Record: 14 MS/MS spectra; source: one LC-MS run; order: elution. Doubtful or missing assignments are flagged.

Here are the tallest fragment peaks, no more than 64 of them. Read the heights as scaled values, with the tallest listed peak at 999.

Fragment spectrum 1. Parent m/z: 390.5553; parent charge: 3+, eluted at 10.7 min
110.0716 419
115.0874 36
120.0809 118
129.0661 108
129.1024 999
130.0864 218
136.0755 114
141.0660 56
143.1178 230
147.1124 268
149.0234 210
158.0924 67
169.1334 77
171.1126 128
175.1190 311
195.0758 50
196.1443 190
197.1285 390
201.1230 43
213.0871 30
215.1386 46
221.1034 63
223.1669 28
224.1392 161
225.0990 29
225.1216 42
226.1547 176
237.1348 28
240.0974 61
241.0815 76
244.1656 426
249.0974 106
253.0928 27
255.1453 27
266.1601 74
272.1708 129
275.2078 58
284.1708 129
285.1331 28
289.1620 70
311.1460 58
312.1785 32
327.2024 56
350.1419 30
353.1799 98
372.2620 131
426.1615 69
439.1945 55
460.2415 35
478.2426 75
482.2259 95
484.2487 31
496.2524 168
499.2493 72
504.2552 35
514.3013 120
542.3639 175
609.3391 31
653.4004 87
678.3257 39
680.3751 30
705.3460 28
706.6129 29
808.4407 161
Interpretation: QLEEQGLKPK (fairly confident, 90%)
Interpreted peaks: y1 at 147.1124, y2 at 244.1656, y3 at 372.2620, y5 at 542.3639, y1-H2O at 129.1024, y1-NH3 at 130.0864, y2-H2O at 226.1547, y6-NH3 at 653.4004, y6-NH3^2+ at 327.2024, b2-H2O at 224.1392, b2-NH3 at 225.1216, b3-H2O at 353.1799, b4-H2O at 482.2259

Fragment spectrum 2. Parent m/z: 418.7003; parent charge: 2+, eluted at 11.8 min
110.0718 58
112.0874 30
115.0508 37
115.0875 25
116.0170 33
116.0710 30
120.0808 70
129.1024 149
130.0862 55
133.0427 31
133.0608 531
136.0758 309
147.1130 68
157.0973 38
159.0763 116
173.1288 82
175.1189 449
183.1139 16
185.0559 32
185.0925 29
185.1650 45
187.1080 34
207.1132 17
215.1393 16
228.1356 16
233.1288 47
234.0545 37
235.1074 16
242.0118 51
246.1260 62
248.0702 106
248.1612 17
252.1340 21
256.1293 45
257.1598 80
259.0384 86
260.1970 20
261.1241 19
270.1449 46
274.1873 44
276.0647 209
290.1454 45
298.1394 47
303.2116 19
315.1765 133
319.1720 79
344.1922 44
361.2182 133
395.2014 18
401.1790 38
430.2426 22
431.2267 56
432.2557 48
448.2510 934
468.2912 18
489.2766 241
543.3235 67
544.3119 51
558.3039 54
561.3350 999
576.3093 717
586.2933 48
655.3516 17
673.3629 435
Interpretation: DC[+57.0215]LSSVR (confident, 99%)
Interpreted peaks: y1 at 175.1189, y2 at 274.1873, y3 at 361.2182, y4 at 448.2510, y5 at 561.3350, b2 at 276.0647, y2-NH3 at 257.1598, y3-NH3 at 344.1922, y4-H2O at 430.2426, y4-NH3 at 431.2267, y5-H2O at 543.3235, y5-NH3 at 544.3119, a2 at 248.0702, int SV at 187.1080, immonium R-NH3 at 112.0874, immonium C(cam) at 133.0427
Likely also present: YPSGIGSR, 2+, precursor 418.72. Ions: b2 at 261.1241, y3 at 319.1720, y4 at 432.2557, y5 at 489.2766, y6 at 576.3093, y7 at 673.3629

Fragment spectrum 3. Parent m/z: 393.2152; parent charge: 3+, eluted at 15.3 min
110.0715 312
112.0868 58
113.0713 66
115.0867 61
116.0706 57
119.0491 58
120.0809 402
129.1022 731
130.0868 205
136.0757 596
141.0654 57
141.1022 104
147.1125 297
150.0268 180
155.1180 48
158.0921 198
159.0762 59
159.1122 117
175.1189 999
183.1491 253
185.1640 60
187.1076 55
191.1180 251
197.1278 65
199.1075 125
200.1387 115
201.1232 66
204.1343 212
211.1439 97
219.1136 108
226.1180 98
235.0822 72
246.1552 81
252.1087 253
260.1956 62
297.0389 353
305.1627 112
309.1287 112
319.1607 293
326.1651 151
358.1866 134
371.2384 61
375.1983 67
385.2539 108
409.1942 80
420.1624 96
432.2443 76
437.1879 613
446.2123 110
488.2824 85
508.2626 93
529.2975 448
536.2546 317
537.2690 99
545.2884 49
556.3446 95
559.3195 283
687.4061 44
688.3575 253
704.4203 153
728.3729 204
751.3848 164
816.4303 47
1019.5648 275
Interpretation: NHGQVIPIDGK (confident, 99%)
Interpreted peaks: y1 at 147.1125, y2 at 204.1343, y3 at 319.1607, y4 at 432.2443, y5 at 529.2975, b2 at 252.1087, b3 at 309.1287, b4 at 437.1879, b5 at 536.2546, y1-H2O at 129.1022, y1-NH3 at 130.0868, y2-NH3 at 187.1076, b2-NH3 at 235.0822, b4-NH3 at 420.1624, a4 at 409.1942, a5 at 508.2626, immonium H at 110.0715

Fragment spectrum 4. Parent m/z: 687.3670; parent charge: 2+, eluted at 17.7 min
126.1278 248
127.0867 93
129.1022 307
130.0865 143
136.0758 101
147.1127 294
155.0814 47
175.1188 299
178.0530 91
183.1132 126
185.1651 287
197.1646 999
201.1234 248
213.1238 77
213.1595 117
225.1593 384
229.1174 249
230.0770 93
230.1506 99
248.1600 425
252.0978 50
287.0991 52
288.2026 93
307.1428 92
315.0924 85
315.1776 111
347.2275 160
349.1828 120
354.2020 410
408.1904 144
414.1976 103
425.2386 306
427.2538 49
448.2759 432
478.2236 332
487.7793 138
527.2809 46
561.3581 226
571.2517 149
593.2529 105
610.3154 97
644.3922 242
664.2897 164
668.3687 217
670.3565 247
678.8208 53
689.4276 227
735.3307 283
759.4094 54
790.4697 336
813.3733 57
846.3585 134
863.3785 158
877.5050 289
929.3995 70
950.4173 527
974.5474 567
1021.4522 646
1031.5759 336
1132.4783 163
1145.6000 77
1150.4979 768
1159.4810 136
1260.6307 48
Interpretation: LDNGPSTQITVTK (confident, 99%)
Interpreted peaks: y1 at 147.1127, y2 at 248.1600, y3 at 347.2275, y4 at 448.2759, y5 at 561.3581, y6 at 689.4276, y7 at 790.4697, y8 at 877.5050, y9 at 974.5474, y9^2+ at 487.7793, y10 at 1031.5759, y11 at 1145.6000, y12 at 1260.6307, b2 at 229.1174, b8 at 813.3733, y1-H2O at 129.1022, y1-NH3 at 130.0865, y2-H2O at 230.1506, a2 at 201.1234, int DNG at 287.0991, int PSTQ at 414.1976, int PSTQI at 527.2809

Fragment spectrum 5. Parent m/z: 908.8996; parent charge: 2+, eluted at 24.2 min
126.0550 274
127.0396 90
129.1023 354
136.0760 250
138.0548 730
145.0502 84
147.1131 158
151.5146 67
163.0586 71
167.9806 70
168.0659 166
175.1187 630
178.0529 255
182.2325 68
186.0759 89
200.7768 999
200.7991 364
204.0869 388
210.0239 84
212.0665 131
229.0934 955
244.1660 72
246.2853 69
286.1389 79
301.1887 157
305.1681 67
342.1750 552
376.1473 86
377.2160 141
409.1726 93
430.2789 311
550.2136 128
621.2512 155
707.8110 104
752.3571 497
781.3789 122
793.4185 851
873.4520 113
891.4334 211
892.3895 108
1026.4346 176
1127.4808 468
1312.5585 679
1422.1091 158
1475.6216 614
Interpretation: NNLYGQTC[+57.0215]NPYDTTR (confident, 99%)
Interpreted peaks: y1 at 175.1187, y3 at 377.2160, y6 at 752.3571, y8 at 1026.4346, y9 at 1127.4808, y11 at 1312.5585, y12 at 1475.6216, b2 at 229.0934, b3 at 342.1750, b2-NH3 at 212.0665, int PYD at 376.1473, immonium Y at 136.0760

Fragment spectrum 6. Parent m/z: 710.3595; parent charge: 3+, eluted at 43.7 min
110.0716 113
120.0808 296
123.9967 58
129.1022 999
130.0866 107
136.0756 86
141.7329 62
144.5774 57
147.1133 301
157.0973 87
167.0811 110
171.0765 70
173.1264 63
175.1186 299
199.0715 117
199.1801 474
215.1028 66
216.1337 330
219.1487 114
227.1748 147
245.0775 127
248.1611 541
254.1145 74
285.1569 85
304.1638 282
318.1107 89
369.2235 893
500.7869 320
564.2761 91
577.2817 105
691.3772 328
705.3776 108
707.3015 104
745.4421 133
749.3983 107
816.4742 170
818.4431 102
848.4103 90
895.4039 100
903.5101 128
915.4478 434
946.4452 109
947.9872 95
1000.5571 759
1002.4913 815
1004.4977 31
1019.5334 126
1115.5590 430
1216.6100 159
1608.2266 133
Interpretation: LLVDVDEETLSPEEQKER (fairly confident, 90%)
Interpreted peaks: y1 at 175.1186, y2 at 304.1638, y7 at 915.4478, y8 at 1002.4913, y9 at 1115.5590, y10 at 1216.6100, b2 at 227.1748, a2 at 199.1801

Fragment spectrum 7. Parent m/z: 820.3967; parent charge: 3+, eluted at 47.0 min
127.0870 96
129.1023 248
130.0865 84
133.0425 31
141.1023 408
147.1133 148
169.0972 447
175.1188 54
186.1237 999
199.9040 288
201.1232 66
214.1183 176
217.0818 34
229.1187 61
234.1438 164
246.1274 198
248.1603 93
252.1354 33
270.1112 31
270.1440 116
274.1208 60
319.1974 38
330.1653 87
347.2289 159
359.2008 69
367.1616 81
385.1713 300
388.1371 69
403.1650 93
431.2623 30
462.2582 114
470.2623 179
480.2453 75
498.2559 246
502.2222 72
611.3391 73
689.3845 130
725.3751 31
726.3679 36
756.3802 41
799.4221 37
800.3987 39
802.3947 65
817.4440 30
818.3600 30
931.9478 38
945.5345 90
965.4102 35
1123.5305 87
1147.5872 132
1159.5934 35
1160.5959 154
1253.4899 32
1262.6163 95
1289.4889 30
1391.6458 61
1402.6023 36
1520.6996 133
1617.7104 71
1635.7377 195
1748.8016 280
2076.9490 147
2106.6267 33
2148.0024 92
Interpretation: NVPATDLIDEEDSDKQNLDLSK (confident, 99%)
Interpreted peaks: y1 at 147.1133, y2 at 234.1438, y3 at 347.2289, y4 at 462.2582, y6 at 689.3845, y7 at 817.4440, y8 at 945.5345, y10 at 1147.5872, y11 at 1262.6163, y12 at 1391.6458, y13 at 1520.6996, y14 at 1635.7377, y14^2+ at 818.3600, y15 at 1748.8016, y20^2+ at 1123.5305, b2 at 214.1183, y1-H2O at 129.1023, y1-NH3 at 130.0865, y7-H2O at 799.4221, y14-H2O at 1617.7104, a2 at 186.1237, int PA-CO at 141.1023, int PA at 169.0972, int LS at 201.1232, int TD at 217.0818, int DL at 229.1187, int PAT-H2O at 252.1354, int PAT at 270.1440, int TDL at 330.1653, int PATD at 385.1713, int PATDL at 498.2559, int PATDLI at 611.3391

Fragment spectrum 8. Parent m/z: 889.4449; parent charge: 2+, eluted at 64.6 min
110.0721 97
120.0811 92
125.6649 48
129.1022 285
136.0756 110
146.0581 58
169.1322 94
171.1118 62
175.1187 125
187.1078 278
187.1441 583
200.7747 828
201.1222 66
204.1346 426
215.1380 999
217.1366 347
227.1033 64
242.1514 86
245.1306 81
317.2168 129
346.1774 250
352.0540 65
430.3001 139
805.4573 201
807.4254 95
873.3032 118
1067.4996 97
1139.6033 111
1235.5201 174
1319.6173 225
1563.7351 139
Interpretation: TLMIGDNC[+57.0215]NTDILLGK (fairly confident, 90%)
Interpreted peaks: y2 at 204.1346, y3 at 317.2168, y4 at 430.3001, y12 at 1319.6173, y14 at 1563.7351, b2 at 215.1380, b3 at 346.1774, y1-H2O at 129.1022, y2-NH3 at 187.1078, a2 at 187.1441, int IG at 171.1118, int LM-CO at 217.1366, int LM at 245.1306

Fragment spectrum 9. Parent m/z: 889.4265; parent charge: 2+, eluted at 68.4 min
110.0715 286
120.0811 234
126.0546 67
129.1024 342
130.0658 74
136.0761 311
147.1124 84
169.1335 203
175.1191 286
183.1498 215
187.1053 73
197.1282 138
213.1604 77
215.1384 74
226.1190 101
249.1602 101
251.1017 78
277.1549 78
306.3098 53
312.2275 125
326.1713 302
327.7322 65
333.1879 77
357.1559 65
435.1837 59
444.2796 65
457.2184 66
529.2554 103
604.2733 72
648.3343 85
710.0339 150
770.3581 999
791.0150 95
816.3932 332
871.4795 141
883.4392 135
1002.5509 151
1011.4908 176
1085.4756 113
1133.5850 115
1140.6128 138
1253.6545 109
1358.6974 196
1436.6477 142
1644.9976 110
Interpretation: MPIDFYQLPGSPPC[+57.0215]R (confident, 99%)
Interpreted peaks: y1 at 175.1191, y4 at 529.2554, y7 at 770.3581, y8 at 883.4392, y9 at 1011.4908, y12 at 1436.6477, b4 at 457.2184, b5 at 604.2733, int PID at 326.1713, immonium F at 120.0811, immonium Y at 136.0761

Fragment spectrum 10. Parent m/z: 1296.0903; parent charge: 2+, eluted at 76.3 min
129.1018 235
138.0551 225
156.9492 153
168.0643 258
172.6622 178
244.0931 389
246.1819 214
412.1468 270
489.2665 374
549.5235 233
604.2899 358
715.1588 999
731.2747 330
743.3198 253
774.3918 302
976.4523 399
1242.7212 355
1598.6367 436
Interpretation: [+42.0106]-MENGQEENKAETVISDAVDNEVK (fairly confident, 90%)
Interpreted peaks: y2 at 246.1819, y4 at 489.2665, y5 at 604.2899, y7 at 774.3918, y9 at 976.4523, b6 at 731.2747, y1-H2O at 129.1018, b13-NH3^2+ at 743.3198

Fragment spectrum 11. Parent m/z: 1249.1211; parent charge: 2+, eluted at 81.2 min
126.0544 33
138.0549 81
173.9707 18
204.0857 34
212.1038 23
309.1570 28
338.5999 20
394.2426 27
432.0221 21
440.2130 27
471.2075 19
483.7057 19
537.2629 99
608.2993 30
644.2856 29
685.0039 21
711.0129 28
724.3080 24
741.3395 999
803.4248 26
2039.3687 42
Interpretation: KWPNQMTISTIQSAAVPPNLDAD (tentative, 60%)
Interpreted peaks: y6 at 644.2856, y7 at 741.3395, y7-NH3 at 724.3080, int PN at 212.1038, int PPN at 309.1570, int PNLD at 440.2130, int PPNLD at 537.2629, int PPNLDA at 608.2993

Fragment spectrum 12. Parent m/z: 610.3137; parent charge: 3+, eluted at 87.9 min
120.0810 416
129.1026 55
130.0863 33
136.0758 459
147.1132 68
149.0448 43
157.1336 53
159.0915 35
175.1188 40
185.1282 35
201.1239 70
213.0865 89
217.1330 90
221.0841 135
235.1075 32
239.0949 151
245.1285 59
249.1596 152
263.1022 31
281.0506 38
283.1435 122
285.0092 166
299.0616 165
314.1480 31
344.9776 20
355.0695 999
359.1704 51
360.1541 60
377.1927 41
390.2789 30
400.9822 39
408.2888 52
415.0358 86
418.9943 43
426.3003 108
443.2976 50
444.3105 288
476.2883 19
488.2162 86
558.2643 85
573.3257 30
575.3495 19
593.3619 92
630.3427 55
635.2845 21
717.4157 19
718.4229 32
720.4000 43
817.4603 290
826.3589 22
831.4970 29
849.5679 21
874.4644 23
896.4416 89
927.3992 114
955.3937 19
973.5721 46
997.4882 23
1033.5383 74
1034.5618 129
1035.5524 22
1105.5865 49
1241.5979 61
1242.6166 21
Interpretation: YLPDFQFTPFNQAIK (fairly confident, 90%)
Interpreted peaks: y1 at 147.1132, y5 at 573.3257, y6 at 720.4000, y7 at 817.4603, y1-H2O at 129.1026, y1-NH3 at 130.0863, a2 at 249.1596, int NQA at 314.1480, int PFN at 359.1704, int PDF at 360.1541, int PDFQ at 488.2162, int PFNQA at 558.2643, int PDFQF at 635.2845, immonium F at 120.0810, immonium Y at 136.0758

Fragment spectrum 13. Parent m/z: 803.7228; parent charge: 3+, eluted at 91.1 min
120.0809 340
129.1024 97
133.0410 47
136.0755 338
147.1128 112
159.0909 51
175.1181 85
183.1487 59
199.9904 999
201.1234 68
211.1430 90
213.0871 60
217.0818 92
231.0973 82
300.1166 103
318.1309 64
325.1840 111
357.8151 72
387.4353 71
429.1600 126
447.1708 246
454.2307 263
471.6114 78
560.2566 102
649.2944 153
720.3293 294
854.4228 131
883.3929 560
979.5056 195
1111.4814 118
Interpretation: TDTEIPLNELTADIYANC[+57.0215]VEK (fairly confident, 90%)
Interpreted peaks: y1 at 147.1128, y5 at 649.2944, y6 at 720.3293, y7 at 883.3929, b2 at 217.0818, b3 at 318.1309, b4 at 447.1708, b5 at 560.2566, y1-H2O at 129.1024, b3-H2O at 300.1166, b4-H2O at 429.1600, int IP-CO at 183.1487, int IP at 211.1430, int TE-H2O at 213.0871, int TE at 231.0973, int PLN at 325.1840, int PLNE at 454.2307, immonium C(cam) at 133.0410, immonium Y at 136.0755

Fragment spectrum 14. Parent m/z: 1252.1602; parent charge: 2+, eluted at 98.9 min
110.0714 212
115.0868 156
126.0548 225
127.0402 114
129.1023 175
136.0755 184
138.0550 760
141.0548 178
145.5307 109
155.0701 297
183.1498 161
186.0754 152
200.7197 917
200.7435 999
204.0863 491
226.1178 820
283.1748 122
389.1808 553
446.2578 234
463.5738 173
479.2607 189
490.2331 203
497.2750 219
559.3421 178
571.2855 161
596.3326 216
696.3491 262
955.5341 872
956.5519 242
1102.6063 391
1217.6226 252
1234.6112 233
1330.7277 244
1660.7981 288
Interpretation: NTLPQYTVQQLDFPGIEIADIK (fairly confident, 90%)
Interpreted peaks: y4 at 446.2578, y5 at 559.3421, y9 at 955.5341, y10 at 1102.6063, y11 at 1217.6226, y12 at 1330.7277, y1-H2O at 129.1023, int PQY at 389.1808, immonium Y at 136.0755

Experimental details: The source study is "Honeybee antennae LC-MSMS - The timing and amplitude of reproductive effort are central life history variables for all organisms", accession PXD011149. Sample source (organism): Apis mellifera. The protein sample was treated with trypsin for digestion. The measurements were made on Q Exactive.